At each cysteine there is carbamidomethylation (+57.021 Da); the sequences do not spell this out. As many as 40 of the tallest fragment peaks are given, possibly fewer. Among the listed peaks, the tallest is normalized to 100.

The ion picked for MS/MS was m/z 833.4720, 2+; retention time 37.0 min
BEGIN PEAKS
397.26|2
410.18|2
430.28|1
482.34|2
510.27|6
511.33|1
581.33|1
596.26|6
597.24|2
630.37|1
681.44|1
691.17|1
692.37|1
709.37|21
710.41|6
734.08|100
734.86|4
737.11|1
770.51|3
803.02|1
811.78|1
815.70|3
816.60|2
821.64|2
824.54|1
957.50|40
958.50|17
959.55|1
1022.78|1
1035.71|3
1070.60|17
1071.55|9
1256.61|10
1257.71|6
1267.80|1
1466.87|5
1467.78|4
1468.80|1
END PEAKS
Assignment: AQPIWIPTESIAAIR
Estimated confidence: strong, 90%
Close rivals: nothing close
Chemical formula: C77H124N20O21
Precursor error: +2.7 ppm
Matched intensity: 86%
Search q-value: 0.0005
Stretches of unproven order: A1-Q2, P3-I4, P7-E9, S10-I11, A12-R15
Assigned peaks: 430.28: y4+ | 630.37: y6+ | 957.50: y9+ | 1070.60: y10+ | 1256.61: y11+ | 1466.87: y13+ | 734.08: y13++ | 410.18: b4+ | 596.26: b5+ | 709.37: b6+ | 692.37: b6-NH3+ | 597.24: b5+ M+1 | 710.41: b6+ M+1 | 958.50: y9+ M+1 | 1071.55: y10+ M+1 | 1257.71: y11+ M+1 | 1467.78: y13+ M+1

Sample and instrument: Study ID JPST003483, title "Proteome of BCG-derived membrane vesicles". Organism(s): Mycobacterium tuberculosis variant bovis BCG. Experimental condition: strain: BCG; material: membrane vesicles; extract: SDS-PAGE in-gel tryptic digest. The enzyme used for digestion was trypsin. MS used: LTQ Orbitrap Velos Pro. Fragment tolerance: 0.5 m/z.